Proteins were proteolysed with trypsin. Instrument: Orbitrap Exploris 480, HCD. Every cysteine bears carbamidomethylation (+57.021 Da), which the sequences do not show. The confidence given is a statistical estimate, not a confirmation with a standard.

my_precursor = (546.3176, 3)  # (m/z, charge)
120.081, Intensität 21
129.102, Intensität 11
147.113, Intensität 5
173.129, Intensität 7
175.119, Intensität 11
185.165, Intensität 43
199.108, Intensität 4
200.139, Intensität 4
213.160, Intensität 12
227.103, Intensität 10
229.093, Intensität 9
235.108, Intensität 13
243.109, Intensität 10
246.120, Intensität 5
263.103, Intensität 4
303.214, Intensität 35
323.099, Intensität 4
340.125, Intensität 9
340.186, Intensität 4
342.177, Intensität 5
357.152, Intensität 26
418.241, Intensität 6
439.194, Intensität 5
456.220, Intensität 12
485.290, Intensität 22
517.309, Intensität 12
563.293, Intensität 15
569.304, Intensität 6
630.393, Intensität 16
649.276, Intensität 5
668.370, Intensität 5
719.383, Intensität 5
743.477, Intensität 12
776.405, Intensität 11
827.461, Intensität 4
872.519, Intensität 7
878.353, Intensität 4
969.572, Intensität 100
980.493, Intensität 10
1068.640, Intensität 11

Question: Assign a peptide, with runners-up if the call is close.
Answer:
1) IVNNQVPEILVDKR, secure, 99%

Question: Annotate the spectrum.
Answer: 175.12 y1 | 303.21 y2 | 418.24 y3 | 517.31 y4 | 630.39 y5 | 743.48 y6 | 872.52 y7 | 969.57 y8 | 485.29 y8++ | 1068.64 y9 | 213.16 b2 | 569.30 b5 | 668.37 b6 | 185.17 a2 | 199.11 internal-PE-CO | 227.10 internal-PE | 229.09 internal-NN | 243.11 internal-NQ | 340.19 internal-PEI | 342.18 internal-NQV | 357.15 internal-NNQ | 456.22 internal-VNNQ
Apparently also in the isolation window: IGFGGVPQYR, charge 2, m/z 547.29; its peaks: 563.29 y4 | 719.38 y6 | 776.41 y7 | 980.49 y9